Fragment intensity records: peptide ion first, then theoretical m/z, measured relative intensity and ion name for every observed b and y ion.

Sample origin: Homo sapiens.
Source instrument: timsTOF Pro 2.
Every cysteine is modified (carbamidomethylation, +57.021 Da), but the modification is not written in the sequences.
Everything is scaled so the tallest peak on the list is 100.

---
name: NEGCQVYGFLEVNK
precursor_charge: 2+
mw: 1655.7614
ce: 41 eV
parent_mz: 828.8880
peak_mz: [244.09,301.11,360.22,461.14,489.27,589.20,602.35,688.27,749.42,806.44,851.34,969.50,1055.43,1068.57,1168.51,1196.63,1297.55,1356.66,1413.68]
rel_int: [42,48,53,22,55,66,80,65,28,74,30,100,32,63,24,55,20,31,31]
ann: ["b2","b3","y3","b4","y4","b5","y5","b6","y6","y7","b7","y8","b9","y9","b10","y10","b11","y11","y12"]

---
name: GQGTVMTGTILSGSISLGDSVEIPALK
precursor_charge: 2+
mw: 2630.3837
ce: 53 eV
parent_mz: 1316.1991
peak_mz: [331.23,428.29,541.37,574.27,670.41,675.31,732.33,856.51,946.47,971.54,1028.56,1059.55,1341.76]
rel_int: [8,48,72,47,69,34,8,53,100,81,33,78,85]
ann: ["y3","y4","y5","b6","y6","b7","b8","y8","b10","y9","y10","b11","y13"]

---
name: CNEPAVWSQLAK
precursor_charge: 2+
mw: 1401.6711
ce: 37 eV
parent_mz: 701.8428
peak_mz: [275.08,331.23,404.12,459.29,501.18,546.32,572.21,671.28,732.40,831.47,857.36,902.51,944.39,999.56,1072.45,1128.60,1185.54,1242.65]
rel_int: [21,32,28,16,29,33,30,25,100,30,29,10,26,52,32,15,20,19]
ann: ["b2","y3","b3","y4","b4","y5","b5","b6","y6","y7","b7","y8","b8","y9","b9","y10","b10","y11"]

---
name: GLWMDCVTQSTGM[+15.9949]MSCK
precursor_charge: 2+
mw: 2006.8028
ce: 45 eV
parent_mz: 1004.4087
peak_mz: [525.22,603.26,729.27,830.32,917.35,1091.46,1146.46,1178.50,1245.53]
rel_int: [83,55,76,54,63,100,37,74,53]
ann: ["y4","b5","y6","y7","y8","b9","y10","b10","y11"]

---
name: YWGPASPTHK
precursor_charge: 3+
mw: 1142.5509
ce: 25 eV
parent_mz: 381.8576
peak_mz: [284.17,350.15,369.20,385.22,397.71,407.17,482.27,499.23,504.22,569.30,575.26,640.34,737.39,794.42]
rel_int: [18,63,85,12,43,42,100,51,30,55,28,66,69,47]
ann: ["y2","b2","y7++","y3","y8++","b3","y4","b9++","b4","y5","b5","y6","y7","y8"]

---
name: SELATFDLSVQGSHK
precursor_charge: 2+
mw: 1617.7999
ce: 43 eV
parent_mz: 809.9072
peak_mz: [401.20,428.23,502.25,742.38,970.50,1117.56,1218.61]
rel_int: [58,84,44,100,59,59,59]
ann: ["b4","y4","b5","y7","y9","y10","y11"]

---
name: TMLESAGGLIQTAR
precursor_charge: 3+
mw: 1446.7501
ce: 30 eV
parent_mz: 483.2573
peak_mz: [246.16,347.20,475.26,588.35,633.29,758.45,815.47,886.51,973.54]
rel_int: [6,43,92,100,61,41,40,28,41]
ann: ["y2","y3","y4","y5","b6","y7","y8","y9","y10"]

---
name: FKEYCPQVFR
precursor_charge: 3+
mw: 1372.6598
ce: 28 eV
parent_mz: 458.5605
peak_mz: [276.17,284.64,322.19,323.69,405.21,421.26,549.31,568.28,613.80,646.37,728.31,806.40,953.42,969.46,1098.50]
rel_int: [42,49,38,43,57,88,67,42,46,100,31,50,6,58,21]
ann: ["b2","b4++","y2","y5++","b3","y3","y4","b4","y9++","y5","b5","y6","b7","y7","y8"]

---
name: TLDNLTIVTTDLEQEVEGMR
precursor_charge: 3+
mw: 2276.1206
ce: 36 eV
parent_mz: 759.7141
peak_mz: [444.21,591.29,704.32,720.33,848.39,870.49,1090.52]
rel_int: [36,50,100,46,64,73,40]
ann: ["b4","y5","y12++","y6","y7","b8","y9"]

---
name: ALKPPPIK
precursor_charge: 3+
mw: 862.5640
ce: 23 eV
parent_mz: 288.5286
peak_mz: [260.20,313.22,357.25,410.28,454.30,551.36]
rel_int: [60,63,55,77,100,69]
ann: ["y2","b3","y3","b4","y4","y5"]

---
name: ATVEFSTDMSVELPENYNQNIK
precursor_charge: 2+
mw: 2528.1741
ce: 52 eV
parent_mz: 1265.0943
peak_mz: [616.34,893.45,982.42,1022.49,1069.45,1119.54,1232.63]
rel_int: [67,67,63,69,62,86,100]
ann: ["y5","y7","b9","y8","b10","y9","y10"]

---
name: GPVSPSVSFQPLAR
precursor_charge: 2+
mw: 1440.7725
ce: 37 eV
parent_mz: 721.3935
peak_mz: [246.16,254.15,341.18,359.24,438.23,456.29,525.27,584.35,624.34,711.37,731.42,818.45,858.44,917.52,986.49,1004.55,1083.55,1101.61,1188.64,1196.63,1267.67,1287.71]
rel_int: [19,18,27,17,13,40,18,13,25,8,19,40,12,10,11,26,13,100,38,10,5,9]
ann: ["y2","b3","b4","y3","b5","y4","b6","y5","b7","b8","y6","y7","b9","y8","b10","y9","b11","y10","y11","b12","b13","y12"]